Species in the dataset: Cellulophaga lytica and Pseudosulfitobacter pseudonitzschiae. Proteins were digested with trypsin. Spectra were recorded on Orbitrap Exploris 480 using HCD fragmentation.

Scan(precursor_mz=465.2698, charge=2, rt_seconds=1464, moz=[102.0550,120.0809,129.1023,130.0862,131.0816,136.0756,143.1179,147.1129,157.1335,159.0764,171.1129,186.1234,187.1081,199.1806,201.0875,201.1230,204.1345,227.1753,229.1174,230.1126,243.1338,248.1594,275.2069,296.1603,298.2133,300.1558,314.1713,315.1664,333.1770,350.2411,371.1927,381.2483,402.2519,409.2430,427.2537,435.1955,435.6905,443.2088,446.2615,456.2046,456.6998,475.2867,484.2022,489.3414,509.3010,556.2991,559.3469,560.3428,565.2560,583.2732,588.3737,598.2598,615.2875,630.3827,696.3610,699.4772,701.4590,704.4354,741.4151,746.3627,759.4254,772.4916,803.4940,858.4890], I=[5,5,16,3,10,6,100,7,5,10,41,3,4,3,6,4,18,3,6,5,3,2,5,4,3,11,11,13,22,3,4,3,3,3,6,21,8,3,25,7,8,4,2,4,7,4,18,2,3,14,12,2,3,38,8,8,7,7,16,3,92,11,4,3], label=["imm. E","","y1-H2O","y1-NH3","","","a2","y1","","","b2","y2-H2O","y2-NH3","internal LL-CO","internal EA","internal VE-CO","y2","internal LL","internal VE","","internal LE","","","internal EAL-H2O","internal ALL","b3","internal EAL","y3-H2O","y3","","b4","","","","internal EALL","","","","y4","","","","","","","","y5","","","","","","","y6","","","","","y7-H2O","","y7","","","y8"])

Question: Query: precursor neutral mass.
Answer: The expression (m/z − 1.00728) × 2 evaluates to 928.525 Da.

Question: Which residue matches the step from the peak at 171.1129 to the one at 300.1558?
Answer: The distance between the peaks is 129.0429, which fits the residue mass of glutamate (E), 129.0426.

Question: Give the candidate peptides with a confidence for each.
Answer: AVEALLEGK
Chance of being right: 0.99